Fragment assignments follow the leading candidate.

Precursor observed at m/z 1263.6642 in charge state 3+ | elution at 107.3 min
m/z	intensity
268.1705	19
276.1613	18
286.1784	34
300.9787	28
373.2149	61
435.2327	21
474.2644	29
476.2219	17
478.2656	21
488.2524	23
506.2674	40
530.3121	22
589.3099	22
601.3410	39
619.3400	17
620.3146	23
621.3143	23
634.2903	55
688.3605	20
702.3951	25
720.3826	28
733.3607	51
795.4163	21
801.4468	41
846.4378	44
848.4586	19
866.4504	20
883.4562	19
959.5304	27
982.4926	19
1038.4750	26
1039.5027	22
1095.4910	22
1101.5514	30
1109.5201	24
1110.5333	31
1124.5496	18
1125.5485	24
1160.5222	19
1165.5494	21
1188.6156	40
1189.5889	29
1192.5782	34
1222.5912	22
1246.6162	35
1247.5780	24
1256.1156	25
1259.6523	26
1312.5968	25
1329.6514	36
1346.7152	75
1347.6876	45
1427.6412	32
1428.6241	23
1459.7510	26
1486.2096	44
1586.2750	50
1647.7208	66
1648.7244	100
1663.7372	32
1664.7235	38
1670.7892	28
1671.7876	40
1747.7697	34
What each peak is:
268.1705: b3-18
276.1613: y2
286.1784: b3
373.2149: y3
474.2644: y4
478.2656: a5
488.2524: b5-18
506.2674: b5
601.3410: b6-18
619.3400: b6
634.2903: y5
702.3951: b7-18
720.3826: b7
733.3607: y6
801.4468: b8-18
846.4378: y7
883.4562: b17-18^2
959.5304: y8
1165.5494: b21^2
1188.6156: y10
1192.5782: y20^2
1259.6523: y11
1329.6514: y12-17
1346.7152: y12
Suggested sequence: LATYGITVAELTGDHQLC(cam)KEEISATQIIVC(cam)TPEK (high)
PTMs: carbamidomethylation on C18 and carbamidomethylation on C30 | Molecular formula: C164H270N42O56S2 | Precursor mass error: +18.3 ppm | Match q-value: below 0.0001 | Protein: U5 small nuclear ribonucleoprotein 200 kDa helicase (SNRNP200, O75643) | Residues: 559-592 | Protein's organism: Homo sapiens | Neutral mass: 3787.971 Da | Order taken from the database: L1-T3, Y4-G5, V8-D14, H15-E21, T25-Q26, E33-K34

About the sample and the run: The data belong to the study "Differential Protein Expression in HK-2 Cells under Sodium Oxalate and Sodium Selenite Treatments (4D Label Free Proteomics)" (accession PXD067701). Origin (species): Homo sapiens. Enzyme: trypsin. Spectra were acquired by HCD fragmentation; the instrument was Q Exactive.